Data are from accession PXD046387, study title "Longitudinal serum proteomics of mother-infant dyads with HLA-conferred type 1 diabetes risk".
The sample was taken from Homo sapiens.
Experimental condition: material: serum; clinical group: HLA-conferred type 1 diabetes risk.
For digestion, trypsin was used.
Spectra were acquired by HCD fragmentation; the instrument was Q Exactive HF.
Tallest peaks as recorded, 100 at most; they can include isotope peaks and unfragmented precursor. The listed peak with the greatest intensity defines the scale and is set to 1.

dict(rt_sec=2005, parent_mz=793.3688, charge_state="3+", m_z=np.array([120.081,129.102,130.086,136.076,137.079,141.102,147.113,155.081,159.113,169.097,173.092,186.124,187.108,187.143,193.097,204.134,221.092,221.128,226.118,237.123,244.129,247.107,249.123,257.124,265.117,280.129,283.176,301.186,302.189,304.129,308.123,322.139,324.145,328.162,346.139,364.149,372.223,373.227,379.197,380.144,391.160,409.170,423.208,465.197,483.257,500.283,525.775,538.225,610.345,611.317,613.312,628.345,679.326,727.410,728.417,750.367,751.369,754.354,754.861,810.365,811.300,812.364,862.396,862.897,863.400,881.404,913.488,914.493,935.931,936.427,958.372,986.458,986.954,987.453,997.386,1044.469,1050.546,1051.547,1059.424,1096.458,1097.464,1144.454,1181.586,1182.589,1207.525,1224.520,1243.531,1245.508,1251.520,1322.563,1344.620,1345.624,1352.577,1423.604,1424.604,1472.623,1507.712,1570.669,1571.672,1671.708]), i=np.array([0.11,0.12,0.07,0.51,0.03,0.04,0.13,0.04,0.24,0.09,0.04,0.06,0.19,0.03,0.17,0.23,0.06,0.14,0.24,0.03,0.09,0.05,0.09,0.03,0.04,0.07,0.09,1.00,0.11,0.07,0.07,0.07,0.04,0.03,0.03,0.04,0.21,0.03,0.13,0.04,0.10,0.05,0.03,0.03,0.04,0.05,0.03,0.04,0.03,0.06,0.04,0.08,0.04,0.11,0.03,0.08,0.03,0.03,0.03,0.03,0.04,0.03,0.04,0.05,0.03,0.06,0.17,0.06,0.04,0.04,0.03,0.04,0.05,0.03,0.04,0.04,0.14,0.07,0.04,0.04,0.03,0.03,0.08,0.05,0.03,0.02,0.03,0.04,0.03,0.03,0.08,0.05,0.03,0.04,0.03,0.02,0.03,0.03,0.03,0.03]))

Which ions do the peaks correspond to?
120.081 -> imm F, 129.102 -> y1-18, 130.086 -> y1-17, 136.076 -> imm Y, 137.079 -> imm Y M+1, 147.113 -> y1, 155.081 -> internal PG, 159.113 -> a2, 169.097 -> b2-18, 186.124 -> y2-18, 187.108 -> b2, 193.097 -> internal GY-28, 204.134 -> y2, 221.092 -> internal GY, 221.128 -> internal TF-28, 226.118 -> b3-18, 237.123 -> internal YT-28, 244.129 -> b3, 247.107 -> internal YT-18, 249.123 -> internal TF, 257.124 -> internal QQ, 265.117 -> internal YT, 283.176 -> y3-18, 301.186 -> y3, 302.189 -> y3 M+1, 304.129 -> internal GYT-18, 308.123 -> internal SGY, 322.139 -> internal GYT, 324.145 -> internal HW, 328.162 -> internal QQA, 346.139 -> internal FTD-18, 364.149 -> internal FTD, 372.223 -> y4, 373.227 -> y4 M+1, 380.144 -> internal TDY, 409.170 -> internal SGYT, 465.197 -> internal TFTD, 483.257 -> y5-17, 500.283 -> y5, 525.775 -> y9(2+), 611.317 -> y6-17, 628.345 -> y6, 727.410 -> y7, 728.417 -> y7 M+1, 754.354 -> y12(2+), 754.861 -> y12(2+) M+1, 862.396 -> y14(2+), 862.897 -> y14(2+) M+1, 863.400 -> y14(2+) M+2, 913.488 -> y8, 914.493 -> y8 M+1, 935.931 -> y15(2+), 936.427 -> y15(2+) M+1, 986.458 -> y16(2+), 986.954 -> y16(2+) M+1, 987.453 -> y16(2+) M+2, 1050.546 -> y9, 1051.547 -> y9 M+1, 1181.586 -> y10, 1182.589 -> y10 M+1, 1507.712 -> y12

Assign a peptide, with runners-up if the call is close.
VSGYTFTDYYMHWVQQAPGK
Conf.: near certain, 99%

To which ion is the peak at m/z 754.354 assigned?
Peak m/z 754.354 -> y12(2+): the last 12 residues (YYMHWVQQAPGK), charge 2+.